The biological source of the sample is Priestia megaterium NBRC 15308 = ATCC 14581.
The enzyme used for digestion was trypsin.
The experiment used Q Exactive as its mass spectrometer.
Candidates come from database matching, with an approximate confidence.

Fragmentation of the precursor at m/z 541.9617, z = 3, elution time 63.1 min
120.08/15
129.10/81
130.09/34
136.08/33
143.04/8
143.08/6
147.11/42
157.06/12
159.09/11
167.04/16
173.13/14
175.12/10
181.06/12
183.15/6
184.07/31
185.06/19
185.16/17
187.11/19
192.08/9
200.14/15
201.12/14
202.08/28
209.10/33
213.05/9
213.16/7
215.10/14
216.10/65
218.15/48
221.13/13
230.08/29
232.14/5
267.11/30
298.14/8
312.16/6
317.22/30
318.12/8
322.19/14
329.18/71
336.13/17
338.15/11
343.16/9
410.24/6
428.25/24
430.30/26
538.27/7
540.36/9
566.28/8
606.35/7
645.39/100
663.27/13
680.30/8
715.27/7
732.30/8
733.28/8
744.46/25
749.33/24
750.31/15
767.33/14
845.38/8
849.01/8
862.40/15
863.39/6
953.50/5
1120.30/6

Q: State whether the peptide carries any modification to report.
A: Nope.

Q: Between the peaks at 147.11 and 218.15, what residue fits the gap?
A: The distance between the peaks is 71.04, which fits the residue mass of alanine (A), 71.04.

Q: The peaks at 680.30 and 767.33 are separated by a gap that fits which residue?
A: Measured gap 87.03 versus residue mass 87.03: a match to serine (S).

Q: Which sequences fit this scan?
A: NDLAHESLVSQLVAK - 99%

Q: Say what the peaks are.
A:
- 129.10: y1-18
- 130.09: y1-17
- 147.11: y1
- 200.14: y2-18
- 201.12: y2-17
- 202.08: a2
- 213.05: b2-17
- 218.15: y2
- 230.08: b2
- 317.22: y3
- 322.19: LAH internal
- 329.18: SQL internal
- 338.15: AHE internal
- 343.16: b3
- 428.25: LVSQ internal
- 430.30: y4
- 645.39: y6
- 663.27: b6-17
- 680.30: b6
- 744.46: y7
- 749.33: b7-18
- 750.31: b7-17
- 767.33: b7
- 862.40: b8-18
- 863.39: b8-17

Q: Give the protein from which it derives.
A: Pseudouridine synthase (BG04_1177, A0A0B6AFP0), residues 150 to 164.